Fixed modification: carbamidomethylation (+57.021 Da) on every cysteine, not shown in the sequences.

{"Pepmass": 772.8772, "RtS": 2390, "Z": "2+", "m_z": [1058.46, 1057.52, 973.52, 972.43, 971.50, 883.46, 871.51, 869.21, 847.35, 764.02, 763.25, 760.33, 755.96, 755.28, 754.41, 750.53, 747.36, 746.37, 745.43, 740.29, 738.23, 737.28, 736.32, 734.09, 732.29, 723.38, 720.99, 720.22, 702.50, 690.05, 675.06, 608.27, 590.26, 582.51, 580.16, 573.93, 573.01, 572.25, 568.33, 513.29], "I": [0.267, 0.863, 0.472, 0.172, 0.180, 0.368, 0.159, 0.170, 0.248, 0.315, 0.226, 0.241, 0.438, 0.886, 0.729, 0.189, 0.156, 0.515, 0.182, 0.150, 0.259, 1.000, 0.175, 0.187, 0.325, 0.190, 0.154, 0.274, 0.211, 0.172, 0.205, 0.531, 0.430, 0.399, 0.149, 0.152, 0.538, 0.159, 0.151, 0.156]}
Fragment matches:
- y7, 746.37
- y8 +T, 847.35
- y10 +PL, 1057.52
- b6-NH3, 568.33
- p-H2O^2+, 764.02
- y7 isotope, 747.36
- y10 isotope, 1058.46
Plausible peptides: {"MGNANPLTGSQGEIR": "tentative, 60%"}

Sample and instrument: Digestion of the proteins employed trypsin. Fragmentation used: CID. Fragments were measured at unit resolution, so match them within 0.5 m/z.